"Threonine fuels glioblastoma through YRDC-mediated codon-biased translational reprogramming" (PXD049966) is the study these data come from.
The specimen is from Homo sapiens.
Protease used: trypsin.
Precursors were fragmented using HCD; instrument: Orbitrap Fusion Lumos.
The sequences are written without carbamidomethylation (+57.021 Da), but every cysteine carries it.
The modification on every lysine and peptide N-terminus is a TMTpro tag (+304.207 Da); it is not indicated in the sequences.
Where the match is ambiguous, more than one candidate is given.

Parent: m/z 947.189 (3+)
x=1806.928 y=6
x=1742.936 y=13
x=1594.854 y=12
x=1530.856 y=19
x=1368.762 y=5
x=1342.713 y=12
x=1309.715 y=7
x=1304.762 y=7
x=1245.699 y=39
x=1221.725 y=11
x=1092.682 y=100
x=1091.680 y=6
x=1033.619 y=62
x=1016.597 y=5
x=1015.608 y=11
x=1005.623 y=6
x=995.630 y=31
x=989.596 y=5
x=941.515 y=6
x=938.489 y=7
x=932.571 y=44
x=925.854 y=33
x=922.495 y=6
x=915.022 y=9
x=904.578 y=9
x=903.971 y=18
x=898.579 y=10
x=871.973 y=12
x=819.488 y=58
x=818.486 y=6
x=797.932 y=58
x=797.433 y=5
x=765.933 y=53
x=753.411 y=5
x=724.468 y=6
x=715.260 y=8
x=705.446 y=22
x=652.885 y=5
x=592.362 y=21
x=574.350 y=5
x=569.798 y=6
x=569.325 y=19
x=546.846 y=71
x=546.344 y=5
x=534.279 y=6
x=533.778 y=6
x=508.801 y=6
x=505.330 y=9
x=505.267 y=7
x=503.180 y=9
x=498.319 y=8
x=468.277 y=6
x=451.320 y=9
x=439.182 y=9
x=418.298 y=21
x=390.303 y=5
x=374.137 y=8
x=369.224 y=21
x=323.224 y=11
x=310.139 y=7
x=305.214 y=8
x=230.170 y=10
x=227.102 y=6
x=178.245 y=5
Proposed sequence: LSSLNLTPDPEM(ox)EPPPKPPR (very high)
Modified residues: oxidation on M12
Elemental formula: C114[13C]14H209N27[15N]4O38S
Calculated monoisotopic mass: 2838.5447 Da
Matched intensity: 84%
Backbone bonds with an ion: 14 of 19
Protein: [F-actin]-monooxygenase MICAL1 (MICAL1, Q8TDZ2)
Organism: Homo sapiens
Residues the ladder does not order: P8-D9, P10-E11, P16-K17, P18-R20
Fragment annotation:
369.224,y3
898.579,y5
995.630,y6
498.319,y6^2+
1092.682,y7
546.846,y7^2+
1221.725,y8
1368.762,y9
1594.854,y11
797.932,y11^2+
1806.928,y13
903.971,y13^2+
418.298,b1
505.330,b2
592.362,b3
705.446,b4
819.488,b5
932.571,b6
1033.619,b7
1245.699,b9
1304.762,y9-CH4SO
1530.856,y11-CH4SO
765.933,y11-CH4SO^2+
1742.936,y13-CH4SO
871.973,y13-CH4SO^2+
574.350,b3-H2O
1015.608,b7-H2O
1016.597,b7-NH3
390.303,a1
904.578,a6
1005.623,a7
925.854,precursor-CH4SO^3+
941.515,precursor-NH3^3+
227.102,internal PE
310.139,internal PDP
374.137,internal PEM(ox)
439.182,internal PDPE
503.180,internal PEM(ox)E
715.260,internal PDPEM(ox)E
724.468,internal PPPK
305.214,tag ion